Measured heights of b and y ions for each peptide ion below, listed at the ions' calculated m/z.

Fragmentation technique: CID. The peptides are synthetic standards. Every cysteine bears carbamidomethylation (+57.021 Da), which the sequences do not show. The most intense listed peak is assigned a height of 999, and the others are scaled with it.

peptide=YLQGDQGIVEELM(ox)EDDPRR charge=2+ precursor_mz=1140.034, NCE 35
428.273[999] <y3>
543.300[320] <y4>
577.262[20] <b5>
588.769[10] <y9 2+>
658.327[50] <y5>
705.320[10] <b6>
762.342[20] <b7>
787.369[30] <y6>
851.907[749] <y14 2+>
875.426[80] <b8>
909.420[30] <y15 2+>
934.405[20] <y7>
937.931[50] <y16 2+>
974.494[90] <b9>
1001.960[50] <y17 2+>
1047.489[60] <y8>
1052.978[20] <b18 2+>
1058.502[20] <y18 2+>
1103.537[110] <b10>
1176.531[90] <y9>
1232.579[100] <b11>
1305.574[20] <y10>
1345.663[100] <b12>
1404.642[30] <y11>
1492.699[30] <b13>
1574.748[20] <y13>
1621.741[40] <b14>
1702.807[10] <y14>
1736.768[200] <b15>
1851.795[709] <b16>

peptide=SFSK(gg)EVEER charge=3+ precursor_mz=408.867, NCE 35
175.119[10] <y1>
235.108[130] <b2>
266.640[60] <y4 2+>
282.642[10] <b4 2+>
304.162[60] <y2>
322.140[20] <b3>
347.164[40] <b5 2+>
396.698[140] <b6 2+>
433.204[230] <y3>
452.230[60] <y6 2+>
461.219[10] <b7 2+>
495.746[999] <y7 2+>
532.273[70] <y4>
569.280[20] <y8 2+>
661.315[20] <y5>
693.320[30] <b5>

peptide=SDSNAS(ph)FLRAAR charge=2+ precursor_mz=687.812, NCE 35
246.156[50] <y2>
317.193[100] <y3>
367.227[80] <y6 2+>
404.141[10] <b4>
450.726[30] <y7 2+>
473.294[50] <y4>
475.178[50] <b5>
486.245[50] <y8 2+>
529.719[50] <b9 2+>
543.266[80] <y9 2+>
565.237[30] <b10 2+>
586.782[999] <y10 2+>
600.756[70] <b11 2+>
642.177[70] <b6>
644.296[60] <y11 2+>
733.447[170] <y6>
789.245[20] <b7>
900.445[90] <y7>
971.482[30] <y8>
1058.430[80] <b9>
1085.525[40] <y9>
1129.467[10] <b10>
1200.505[60] <b11>

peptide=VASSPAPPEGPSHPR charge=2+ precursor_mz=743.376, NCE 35
272.172[110] <y2>
409.231[10] <y3>
438.720[20] <y8 2+>
442.230[20] <b5>
487.246[839] <y9 2+>
496.263[40] <y4>
513.267[80] <b6>
522.765[50] <y10 2+>
571.291[400] <y11 2+>
593.315[90] <y5>
610.320[20] <b7>
614.807[210] <y12 2+>
650.337[290] <y6>
656.320[20] <b14 2+>
658.323[210] <y13 2+>
693.842[80] <y14 2+>
707.372[80] <b8>
779.379[20] <y7>
836.415[100] <b9>
876.432[160] <y8>
893.436[20] <b10>
973.485[999] <y9>
990.489[30] <b11>
1044.522[100] <y10>
1077.521[10] <b12>
1141.575[320] <y11>
1214.580[180] <b13>
1228.607[20] <y12>
1311.633[30] <b14>
1315.639[30] <y13>

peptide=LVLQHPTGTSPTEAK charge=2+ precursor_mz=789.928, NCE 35
326.244[10] <b3>
454.302[20] <b4>
494.751[20] <y10 2+>
545.293[90] <y5>
563.280[240] <y11 2+>
591.361[320] <b5>
627.310[20] <y12 2+>
632.325[90] <y6>
681.357[20] <b13 2+>
683.852[260] <y13 2+>
688.414[20] <b6>
716.875[20] <b14 2+>
733.373[60] <y7>
846.483[10] <b8>
891.442[70] <y9>
947.531[30] <b9>
988.495[999] <y10>
1034.563[50] <b10>
1125.553[250] <y11>
1253.612[20] <y12>
1361.706[90] <b13>
1366.696[20] <y13>
1432.743[50] <b14>

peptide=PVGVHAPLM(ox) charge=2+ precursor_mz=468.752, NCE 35
166.053[350] <y1>
197.128[230] <b2>
245.642[10] <b5 2+>
254.150[40] <b3>
279.137[150] <y2>
329.687[20] <b7 2+>
353.218[90] <b4>
370.692[20] <y7 2+>
376.190[969] <y3>
386.229[200] <b8 2+>
420.226[30] <y8 2+>
447.227[609] <y4>
490.277[370] <b5>
561.314[859] <b6>
584.286[120] <y5>
658.367[120] <b7>
683.354[30] <y6>
740.376[999] <y7>
771.451[769] <b8>
839.444[130] <y8>

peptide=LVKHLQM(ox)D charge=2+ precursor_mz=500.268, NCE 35
213.160[160] <b2>
281.080[280] <y2>
296.202[30] <b5 2+>
341.255[40] <b3>
360.232[30] <b6 2+>
394.192[370] <y6 2+>
409.139[170] <y3>
433.749[380] <b7 2+>
443.726[310] <y7 2+>
478.314[180] <b4>
522.223[90] <y4>
591.398[400] <b5>
659.282[420] <y5>
719.456[390] <b6>
787.377[999] <y6>
886.445[70] <y7>

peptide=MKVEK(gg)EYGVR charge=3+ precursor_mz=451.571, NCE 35
175.119[90] <y1>
247.640[100] <y4 2+>
260.143[170] <b2>
274.187[80] <y2>
331.209[999] <y3>
359.211[90] <b3>
365.699[200] <b5 2+>
430.221[490] <b6 2+>
433.230[519] <y6 2+>
488.254[320] <b4>
494.272[879] <y4>
497.751[300] <y7 2+>
511.752[390] <b7 2+>
540.263[70] <b8 2+>
547.285[509] <y8 2+>
589.797[50] <b9 2+>
611.333[589] <y9 2+>
623.315[320] <y5>
730.392[40] <b5>
859.434[70] <b6>
865.453[20] <y6>

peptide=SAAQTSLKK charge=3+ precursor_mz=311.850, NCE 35
159.076[120] <b2>
352.719[20] <y6 2+>
388.292[999] <y3>
423.756[90] <y8 2+>
576.372[20] <y5>

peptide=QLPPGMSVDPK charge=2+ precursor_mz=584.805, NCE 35
242.150[160] <b2>
244.166[250] <y2>
339.203[10] <b3>
359.193[40] <y3>
415.707[10] <y8 2+>
436.255[10] <b4>
458.261[20] <y4>
464.234[999] <y9 2+>
493.277[30] <b5>
520.776[30] <y10 2+>
545.293[360] <y5>
676.333[30] <y6>
733.355[30] <y7>
830.408[80] <y8>
925.445[130] <b9>
927.460[659] <y9>
1022.498[20] <b10>

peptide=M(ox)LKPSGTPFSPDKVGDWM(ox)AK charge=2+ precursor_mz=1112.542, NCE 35
551.265[624] <y4>
731.376[250] <b7>
918.435[250] <y17 2+>
950.476[624] <y8>
982.483[375] <y18 2+>
1003.971[125] <b18 2+>
1039.025[125] <y19 2+>
1039.490[624] <b19 2+>
1062.529[250] <b10>
1065.503[125] <y9>
1162.556[250] <y10>
1274.609[624] <b12>
1493.709[500] <y13>
1673.820[999] <b16>
1835.863[500] <y17>

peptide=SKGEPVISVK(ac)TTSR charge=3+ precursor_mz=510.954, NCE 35
175.119[100] <y1>
201.603[60] <b4 2+>
216.134[40] <b2>
232.627[40] <y4 2+>
262.151[430] <y2>
299.663[60] <b6 2+>
317.680[190] <y5 2+>
356.205[290] <b7 2+>
363.199[290] <y3>
367.214[210] <y6 2+>
399.721[190] <b8 2+>
402.198[450] <b4>
410.730[799] <y7 2+>
449.256[360] <b9 2+>
464.246[809] <y4>
467.272[370] <y8 2+>
499.251[909] <b5>
516.806[10] <y9 2+>
534.308[999] <b10 2+>
565.332[240] <y10 2+>
584.832[320] <b11 2+>
598.320[310] <b6>
634.352[839] <y5>
635.356[919] <b12 2+>
658.364[70] <y12 2+>
678.872[400] <b13 2+>
711.404[470] <b7>
722.412[10] <y13 2+>
733.420[150] <y6>
798.436[160] <b8>
820.452[270] <y7>
897.504[70] <b9>
933.536[20] <y8>
1067.609[30] <b10>

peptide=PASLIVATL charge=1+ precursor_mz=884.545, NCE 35
256.129[20] <b3>
369.213[90] <b4>
482.297[410] <b5>
516.339[20] <y5>
581.366[609] <b6>
629.423[10] <y6>
652.403[999] <b7>
716.455[20] <y7>
753.451[739] <b8>
787.492[20] <y8>